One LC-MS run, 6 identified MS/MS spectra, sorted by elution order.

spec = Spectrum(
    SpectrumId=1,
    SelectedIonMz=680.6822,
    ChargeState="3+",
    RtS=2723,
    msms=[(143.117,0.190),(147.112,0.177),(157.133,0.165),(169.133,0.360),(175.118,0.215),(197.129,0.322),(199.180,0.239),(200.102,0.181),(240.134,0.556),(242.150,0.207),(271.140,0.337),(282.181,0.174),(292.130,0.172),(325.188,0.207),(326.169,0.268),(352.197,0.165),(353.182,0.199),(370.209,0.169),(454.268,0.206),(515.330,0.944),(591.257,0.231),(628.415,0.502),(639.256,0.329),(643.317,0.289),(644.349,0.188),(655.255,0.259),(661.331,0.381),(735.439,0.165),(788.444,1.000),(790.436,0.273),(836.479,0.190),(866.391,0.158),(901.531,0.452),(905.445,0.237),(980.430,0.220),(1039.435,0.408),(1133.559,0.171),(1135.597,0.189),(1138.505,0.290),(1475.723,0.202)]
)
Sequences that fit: {"MAETEKYDAVIC(cam)LGAVIR at M+1": 0.90}
Calculated monoisotopic mass: 2038.0227 Da
Bonds covered: 6 of 17
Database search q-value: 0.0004
Protein: 6,7-dimethyl-8-ribityllumazine synthase (ribH, E6MEE5)
Precursor neutral mass: 2039.025 Da (M+1 peak)
Residues whose order the peaks leave open: M1-A9, G14-I17
Matched peaks: y1+ 175.118; y5+ 515.330; y6+ 628.415; y7+ 788.444; y8+ 901.531; b9+ 1039.435; b10+ 1138.505; internal LGA 242.150

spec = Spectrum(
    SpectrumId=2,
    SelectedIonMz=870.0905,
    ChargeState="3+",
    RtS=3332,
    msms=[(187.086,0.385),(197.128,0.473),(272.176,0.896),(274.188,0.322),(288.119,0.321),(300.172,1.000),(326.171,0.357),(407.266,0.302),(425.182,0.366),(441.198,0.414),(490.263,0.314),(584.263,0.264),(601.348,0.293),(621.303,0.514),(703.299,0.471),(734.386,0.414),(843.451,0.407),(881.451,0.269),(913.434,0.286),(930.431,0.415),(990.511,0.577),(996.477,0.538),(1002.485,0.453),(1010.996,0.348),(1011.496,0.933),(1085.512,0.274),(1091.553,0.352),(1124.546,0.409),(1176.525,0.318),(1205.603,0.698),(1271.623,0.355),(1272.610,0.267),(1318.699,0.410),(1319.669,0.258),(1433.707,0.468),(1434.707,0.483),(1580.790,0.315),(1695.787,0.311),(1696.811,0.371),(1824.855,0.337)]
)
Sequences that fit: {"LWSAEPVEDFDLNTFNQGHFLK at M+1": 0.99}
Calculated monoisotopic mass: 2606.2442 Da
Bonds covered: 13 of 21
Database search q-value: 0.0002
Protein: Alpha-1,4 glucan phosphorylase (glgP, E6MEA5)
Precursor neutral mass: 2607.250 Da (M+1 peak)
Residues whose order the peaks leave open: L1-W2, S3-E5, P6-V7, N16-Q17, G18-H19, F20-K22
Matched peaks: y3+ 407.266; y5+ 601.348; y7+ 843.451; y8+ 990.511; y9+ 1091.553; y10+ 1205.603; y11+ 1318.699; y12+ 1433.707; y13+ 1580.790; y14+ 1695.787; y15+ 1824.855; y17++ 1010.996; b2+ 300.172; y17-NH3++ 1002.485; a2+ 272.176; internal PV 197.128; internal SAE 288.119; internal EPV 326.171; internal PVED 441.198; internal PVEDFD 703.299; y17++ isotope 1011.496; y12+ isotope 1434.707

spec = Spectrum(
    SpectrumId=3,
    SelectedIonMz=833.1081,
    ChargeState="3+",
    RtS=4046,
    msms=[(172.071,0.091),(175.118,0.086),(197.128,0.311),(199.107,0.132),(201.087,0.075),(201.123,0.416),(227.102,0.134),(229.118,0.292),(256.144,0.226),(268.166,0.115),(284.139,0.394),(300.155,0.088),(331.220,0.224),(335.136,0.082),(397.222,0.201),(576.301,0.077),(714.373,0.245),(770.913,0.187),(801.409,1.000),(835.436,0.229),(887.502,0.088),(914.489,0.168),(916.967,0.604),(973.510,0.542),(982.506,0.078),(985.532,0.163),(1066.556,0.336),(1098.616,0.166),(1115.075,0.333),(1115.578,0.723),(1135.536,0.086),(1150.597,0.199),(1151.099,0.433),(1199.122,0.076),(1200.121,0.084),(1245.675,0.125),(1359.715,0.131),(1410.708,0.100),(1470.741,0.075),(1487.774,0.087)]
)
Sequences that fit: {"VPAPWLYELPQWEGILSADRR at M+1": 0.99}
Calculated monoisotopic mass: 2495.2961 Da
Bonds covered: 12 of 20
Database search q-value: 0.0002
Protein: SEC-C domain-containing protein (HMP0721_1589, E6MI56)
Precursor neutral mass: 2496.302 Da (M+1 peak)
Residues whose order the peaks leave open: P10-E13, G14-D19
Matched peaks: y1+ 175.118; y2+ 331.220; y8+ 887.502; y12++ 714.373; y13++ 770.913; y14++ 835.436; y15++ 916.967; y16++ 973.510; y17++ 1066.556; y18++ 1115.075; y19++ 1150.597; y20++ 1199.122; b2+ 197.128; b3+ 268.166; y12-NH3+ 1410.708; internal EGI 300.155; internal PWL 397.222; y18++ isotope 1115.578; y19++ isotope 1151.099

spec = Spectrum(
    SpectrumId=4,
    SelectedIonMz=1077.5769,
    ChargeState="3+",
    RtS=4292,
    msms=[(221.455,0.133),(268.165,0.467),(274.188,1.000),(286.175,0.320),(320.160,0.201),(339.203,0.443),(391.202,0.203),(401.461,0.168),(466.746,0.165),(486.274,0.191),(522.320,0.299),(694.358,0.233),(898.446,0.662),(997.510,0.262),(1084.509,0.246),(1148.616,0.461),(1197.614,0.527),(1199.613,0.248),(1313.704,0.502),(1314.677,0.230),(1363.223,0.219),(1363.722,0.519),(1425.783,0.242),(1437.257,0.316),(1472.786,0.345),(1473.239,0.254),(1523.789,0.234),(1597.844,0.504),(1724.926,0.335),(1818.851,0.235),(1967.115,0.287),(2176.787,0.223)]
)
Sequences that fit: {"ALTAFTDTIVETLQ(deam)KGDKVSLVGFGTFDVR at M+1": 0.85}
Calculated monoisotopic mass: 3228.6918 Da
Bonds covered: 10 of 29
Protein: DNA-binding protein HU (hup, E6MGM2)
Precursor neutral mass: 3229.709 Da (M+1 peak)
Residues whose order the peaks leave open: A1-T3, T6-I9, V10-Q14, K15-V19, S20-L21, G23-F24, G25-D28, V29-R30
Matched peaks: y2+ 274.188; y6+ 694.358; y8+ 898.446; y9+ 997.510; y11+ 1197.614; y16+ 1724.926; y21++ 1148.616; y25++ 1363.722; y26++ 1437.257; y27++ 1472.786; b3+ 286.175; b3-H2O+ 268.165; b4-H2O+ 339.203; b5-H2O+ 486.274; internal TAF 320.160

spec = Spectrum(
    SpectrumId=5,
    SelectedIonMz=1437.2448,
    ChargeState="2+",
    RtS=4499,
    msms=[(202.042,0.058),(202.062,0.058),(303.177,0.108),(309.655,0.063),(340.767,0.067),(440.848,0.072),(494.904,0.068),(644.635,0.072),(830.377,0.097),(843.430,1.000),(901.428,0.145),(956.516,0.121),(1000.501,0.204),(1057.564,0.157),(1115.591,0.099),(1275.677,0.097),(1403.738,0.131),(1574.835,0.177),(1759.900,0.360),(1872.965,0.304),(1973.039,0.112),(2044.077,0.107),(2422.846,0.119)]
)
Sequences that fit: {"GVTTAEEAAAVIGEGLQAFTIPGSVAEQR at M+1": 0.90}
Calculated monoisotopic mass: 2871.4614 Da
Bonds covered: 10 of 28
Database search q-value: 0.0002
Protein: GGGtGRT protein (HMP0721_1177, E6MGP4)
Precursor neutral mass: 2872.475 Da (M+1 peak)
Residues whose order the peaks leave open: G1-A9, G13-L16, A18-F19, P22-E27, Q28-R29
Matched peaks: y2+ 303.177; y8+ 843.430; y9+ 956.516; y10+ 1057.564; y12+ 1275.677; y13+ 1403.738; y17+ 1759.900; y18+ 1872.965; b9+ 830.377; b10+ 901.428; b11+ 1000.501

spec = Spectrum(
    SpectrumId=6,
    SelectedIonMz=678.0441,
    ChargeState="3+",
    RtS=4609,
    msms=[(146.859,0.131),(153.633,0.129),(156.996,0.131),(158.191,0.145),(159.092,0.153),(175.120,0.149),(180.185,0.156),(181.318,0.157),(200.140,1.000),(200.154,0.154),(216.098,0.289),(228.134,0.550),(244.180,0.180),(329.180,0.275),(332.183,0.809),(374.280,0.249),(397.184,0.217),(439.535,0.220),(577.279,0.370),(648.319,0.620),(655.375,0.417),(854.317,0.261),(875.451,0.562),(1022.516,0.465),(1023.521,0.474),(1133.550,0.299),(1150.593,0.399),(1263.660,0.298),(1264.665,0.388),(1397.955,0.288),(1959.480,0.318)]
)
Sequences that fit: {"NLVTNILLQFNLAEEATK at M+1": 0.90}
Calculated monoisotopic mass: 2030.1048 Da
Bonds covered: 8 of 17
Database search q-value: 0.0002
Protein: Pyridoxal phosphate homeostasis protein (HMP0721_0432, E6MEJ9)
Precursor neutral mass: 2031.110 Da (M+1 peak)
Residues whose order the peaks leave open: N1-L2, V3-I6, N11-L12, E14-K18
Matched peaks: y5+ 577.279; y6+ 648.319; y8+ 875.451; y9+ 1022.516; y10+ 1150.593; y11+ 1263.660; b2+ 228.134; b6+ 655.375; y10-NH3+ 1133.550; a2+ 200.140; internal TN 216.098; internal TNI 329.180; y9+ isotope 1023.521; y11+ isotope 1264.665

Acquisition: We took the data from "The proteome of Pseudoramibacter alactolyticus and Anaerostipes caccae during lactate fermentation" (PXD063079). Species listed for the study: Anaerostipes caccae and Pseudoramibacter alactolyticus. Mid-exponential cell pellets lysed by bead beating in deoxycholate/B-PER, TCA precipitation, reduction/alkylation, trypsin digestion, C18 tip cleanup; label-free nanoLC-MS/MS on Q Exactive, C18, positive mode, Top10 DDA. Sample conditions: material: cells; time: mid-exponential phase. Protease: trypsin. Fragmentation was carried out by HCD, with Q Exactive as the instrument.